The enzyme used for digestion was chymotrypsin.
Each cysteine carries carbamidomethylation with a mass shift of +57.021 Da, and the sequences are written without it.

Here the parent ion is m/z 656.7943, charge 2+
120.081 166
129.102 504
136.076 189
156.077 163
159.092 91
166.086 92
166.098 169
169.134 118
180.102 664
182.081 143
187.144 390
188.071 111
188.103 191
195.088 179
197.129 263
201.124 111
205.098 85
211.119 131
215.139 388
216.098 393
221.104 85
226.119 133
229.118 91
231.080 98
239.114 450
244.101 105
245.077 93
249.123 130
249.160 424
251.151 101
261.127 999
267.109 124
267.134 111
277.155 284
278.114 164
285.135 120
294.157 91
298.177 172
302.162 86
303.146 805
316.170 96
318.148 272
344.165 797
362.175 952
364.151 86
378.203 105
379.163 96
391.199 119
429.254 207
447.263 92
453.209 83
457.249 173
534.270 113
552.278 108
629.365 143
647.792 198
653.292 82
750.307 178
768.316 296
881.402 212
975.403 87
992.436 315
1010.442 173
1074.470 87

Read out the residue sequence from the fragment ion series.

At charge 2+, a precursor m/z of 656.7943 gives a neutral mass of 1311.574 Da.

From the C-terminus, the y series, with water plus one proton (19.018) as its origin:
y1 166.086: +147.068 = F
y2 303.146: +137.060 = H
y ion 975.403: +672.257 = a gap (residues unknown)
y ion 1074.470: +99.067 = V
MH+ - last y ion: 238.11 = a gap that fits H + T (order open)

With a proton (1.007) as the starting point, the b ladder from the N-terminus reads:
b2 239.114: +238.107 = a gap that fits H + T (order open)
b4 453.209: +214.095 = a gap that fits D + V (order open)
b6 653.292: +200.083 = a gap that fits A + E (order open)
b7 768.316: +115.024 = D
b8 881.402: +113.086 = L/I
b9 1010.442: +129.040 = E
Beyond the last b ion, up to the whole peptide (MH+, less water): 284.13 = a gap that fits F + H (order open)

Joining the ladders at b 453.209 and y 975.403: 115.02 = D

That gives [gap 238.107]VD[gap 200.083]DLEHF; these steps do not settle the rest. Any L could be I.

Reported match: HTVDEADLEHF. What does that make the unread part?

- HT: calculated 238.107, observed 238.107
- EA: calculated 200.080, observed 200.083
Peptide mass: 1311.573 Da (calculated).

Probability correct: 0.99
Peak identities:
303.146 y2
239.114 b2
992.436 b9-H2O
768.316 b7
881.402 b8
647.792 precursor-H2O++
750.307 b7-H2O
1010.442 b9
120.081 imm(F)
211.119 a2
285.135 y2-H2O
166.086 y1
1074.470 y9
975.403 y8
221.104 b2-H2O
453.209 b4
653.292 b6